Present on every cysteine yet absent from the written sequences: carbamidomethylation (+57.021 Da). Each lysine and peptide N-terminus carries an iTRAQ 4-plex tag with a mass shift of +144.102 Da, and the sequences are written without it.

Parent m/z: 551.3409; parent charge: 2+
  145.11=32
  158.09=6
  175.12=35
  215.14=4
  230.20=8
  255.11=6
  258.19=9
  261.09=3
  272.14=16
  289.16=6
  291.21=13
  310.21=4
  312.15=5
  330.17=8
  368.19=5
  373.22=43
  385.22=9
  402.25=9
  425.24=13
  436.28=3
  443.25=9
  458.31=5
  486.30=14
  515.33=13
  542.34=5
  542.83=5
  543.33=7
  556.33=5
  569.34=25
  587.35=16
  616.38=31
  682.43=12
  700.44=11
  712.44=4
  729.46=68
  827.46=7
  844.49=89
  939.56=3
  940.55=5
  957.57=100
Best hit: IDLTLLNR, 99%
Elemental formula: C46[13C]3H88N13[15N]O14
Intensity explained: 75%
Bond coverage: 7 of 7
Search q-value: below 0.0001
Protein match: Pre-mRNA-processing-splicing factor 8 (Prpf8, Q99PV0)
Protein positions: 988-995
Species: Mus musculus
Assigned peaks: y7 = 844.49, y6 = 729.46, b2 = 373.22, y1 = 175.12, intact tag = 145.11, y5 = 616.38, b4-H2O = 569.34, y2-NH3 = 272.14, b4 = 587.35, b3 = 486.30, y4 = 515.33, b5-H2O = 682.43, b5 = 700.44, b1 = 258.19, internal-DLTL = 443.25, y3 = 402.25, y3-NH3 = 385.22, a1 = 230.20, internal-DLT = 330.17, y7-NH3 = 827.46, y1-NH3 = 158.09, y2 = 289.16, a3 = 458.31, internal-DLT-H2O = 312.15, prec-H2O 2+ = 542.34, prec-NH3 2+ = 542.83, internal-LT = 215.14, y6-NH3 = 712.44

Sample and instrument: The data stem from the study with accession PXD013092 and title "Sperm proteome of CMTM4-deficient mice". The sample analysed here came from Mus musculus. The sample: material: sperm; itraq mix: Cmtm4 knockout and wild type. The proteins were cleaved with trypsin. Acquired on Q Exactive.